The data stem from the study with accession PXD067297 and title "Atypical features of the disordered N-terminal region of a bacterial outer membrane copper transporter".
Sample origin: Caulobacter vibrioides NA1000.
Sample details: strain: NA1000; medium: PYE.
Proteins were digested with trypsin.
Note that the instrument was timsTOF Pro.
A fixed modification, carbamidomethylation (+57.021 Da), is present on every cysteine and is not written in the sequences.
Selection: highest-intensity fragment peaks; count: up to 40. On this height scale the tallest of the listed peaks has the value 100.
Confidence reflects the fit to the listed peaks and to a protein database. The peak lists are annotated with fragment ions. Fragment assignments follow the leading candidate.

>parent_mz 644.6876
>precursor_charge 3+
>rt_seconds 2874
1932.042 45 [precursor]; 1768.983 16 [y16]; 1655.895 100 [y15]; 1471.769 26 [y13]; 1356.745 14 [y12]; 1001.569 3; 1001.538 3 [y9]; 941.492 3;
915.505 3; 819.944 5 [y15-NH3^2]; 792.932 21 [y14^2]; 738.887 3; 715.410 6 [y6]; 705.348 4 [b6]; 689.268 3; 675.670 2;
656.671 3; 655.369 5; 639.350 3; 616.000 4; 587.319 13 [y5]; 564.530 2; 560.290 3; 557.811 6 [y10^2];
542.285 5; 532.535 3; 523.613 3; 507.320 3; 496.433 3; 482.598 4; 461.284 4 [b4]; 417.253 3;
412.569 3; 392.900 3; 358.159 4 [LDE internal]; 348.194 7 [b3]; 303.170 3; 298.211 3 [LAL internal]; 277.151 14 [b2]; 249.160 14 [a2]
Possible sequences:
  YLALDELLSAQKPLSDR (prob. 0.99)
Elemental formula: C86H142N22O28 | Theoretical neutral mass: 1931.0364 Da | Error: +2.4 ppm | Share of listed intensity explained: 82% | Organism: Caulobacter vibrioides